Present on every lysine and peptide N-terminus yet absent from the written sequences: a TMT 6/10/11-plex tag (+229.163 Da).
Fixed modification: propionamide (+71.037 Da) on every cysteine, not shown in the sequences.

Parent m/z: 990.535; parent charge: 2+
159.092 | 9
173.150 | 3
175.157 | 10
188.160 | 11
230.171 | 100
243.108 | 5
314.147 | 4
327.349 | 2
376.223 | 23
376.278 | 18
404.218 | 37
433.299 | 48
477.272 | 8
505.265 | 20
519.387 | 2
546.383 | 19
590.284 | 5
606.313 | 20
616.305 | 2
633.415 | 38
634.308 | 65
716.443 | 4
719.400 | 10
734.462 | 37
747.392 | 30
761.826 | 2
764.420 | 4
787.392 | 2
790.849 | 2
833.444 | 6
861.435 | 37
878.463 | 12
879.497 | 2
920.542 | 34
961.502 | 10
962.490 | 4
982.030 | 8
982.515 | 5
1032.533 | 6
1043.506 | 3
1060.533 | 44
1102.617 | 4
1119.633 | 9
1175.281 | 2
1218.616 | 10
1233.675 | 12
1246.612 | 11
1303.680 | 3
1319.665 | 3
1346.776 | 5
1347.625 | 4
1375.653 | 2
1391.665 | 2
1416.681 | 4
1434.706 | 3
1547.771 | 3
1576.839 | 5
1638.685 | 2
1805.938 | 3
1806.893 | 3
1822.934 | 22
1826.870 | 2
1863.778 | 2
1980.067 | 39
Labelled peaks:
ion	m/z
y1	376.28
y2	433.30
y3	546.38
y4	633.42
y5	734.46
y6	920.54
y8	1119.63
y9	1233.68
y10	1346.78
b1	404.22
b2	505.27
b3	634.31
b4	747.39
b5	861.44
b7	1060.53
b8	1246.61
b11	1547.77
y8-NH3	1102.62
b7-NH3	1043.51
b10-H2O	1416.68
a1	376.22
a2	477.27
a3	606.31
a4	719.40
a5	833.44
a7	1032.53
a8	1218.62
prec-NH3 2+	982.03
prec	1980.07
internal NQ	243.11
internal NQA	314.15
imm. W	159.09
whole tag	230.17
Putative peptide: CTELNQAWTSLGK
P(correct): 99%
Mods: only the fixed ones; Chemical formula: C81[13C]8H144N20[15N]2O26S; Monoisotopic mass: 1979.0552 Da; Intensity explained: 84%; Measured neutral mass: 1979.055 Da; Residues the ladder does not order: Q6-A7

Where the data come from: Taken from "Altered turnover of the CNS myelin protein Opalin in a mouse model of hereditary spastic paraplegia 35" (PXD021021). Species of origin: Mus musculus. The sample: material: brain myelin; mixed conditions: wild type and FA2H knockout at 6, 13 and 17 months. Enzyme: trypsin. The data come from LTQ Orbitrap Velos. The software merged each recognised isotope cluster into one peak at charge 1.